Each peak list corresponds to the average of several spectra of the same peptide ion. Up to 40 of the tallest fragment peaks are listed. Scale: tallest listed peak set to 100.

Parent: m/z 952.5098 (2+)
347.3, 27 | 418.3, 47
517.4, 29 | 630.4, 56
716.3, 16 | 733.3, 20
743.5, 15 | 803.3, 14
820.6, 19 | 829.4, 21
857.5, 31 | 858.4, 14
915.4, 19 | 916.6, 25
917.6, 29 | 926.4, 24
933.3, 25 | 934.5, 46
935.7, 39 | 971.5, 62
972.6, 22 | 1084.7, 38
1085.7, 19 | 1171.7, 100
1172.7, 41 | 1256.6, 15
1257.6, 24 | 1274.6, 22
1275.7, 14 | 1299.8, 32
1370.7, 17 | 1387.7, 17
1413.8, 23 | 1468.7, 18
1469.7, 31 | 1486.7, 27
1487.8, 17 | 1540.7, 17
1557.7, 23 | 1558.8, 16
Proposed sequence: FVDENQSLNNILVASLK [99%]
Formula: C84H138N22O28; Calculated mass: 1903.0051 Da; Bond coverage: 12 of 16; Protein's organism: Schizosaccharomyces pombe; Order not shown by the fragments: F1-V2, D3-E4, S15-K17
Explained peaks:
* 347.3 = y(3)
* 418.3 = y(4)
* 517.4 = y(5)
* 630.4 = y(6)
* 716.3 = b(6)-NH3
* 733.3 = b(6)
* 743.5 = y(7)
* 803.3 = b(7)-NH3
* 820.6 = y(15)-H2O(2+)
* 829.4 = y(15)(2+)
* 857.5 = y(8)
* 858.4 = y(8) isotope
* 915.4 = b(8)-H2O
* 933.3 = b(8)
* 971.5 = y(9)
* 972.6 = y(9) isotope
* 1084.7 = y(10)
* 1085.7 = y(10) isotope
* 1171.7 = y(11)
* 1172.7 = y(11) isotope
* 1256.6 = b(11)-H2O
* 1257.6 = b(11)-NH3
* 1274.6 = b(11)
* 1275.7 = b(11) isotope
* 1299.8 = y(12)
* 1370.7 = b(12)-NH3
* 1387.7 = b(12)
* 1413.8 = y(13)
* 1468.7 = b(13)-H2O
* 1469.7 = b(13)-NH3
* 1486.7 = b(13)
* 1487.8 = b(13) isotope
* 1540.7 = b(14)-NH3
* 1557.7 = b(14)
* 1558.8 = b(14) isotope

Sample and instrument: The sample was sourced from Schizosaccharomyces pombe. Fragmentation method: CID. Fragment tolerance: 0.5 m/z.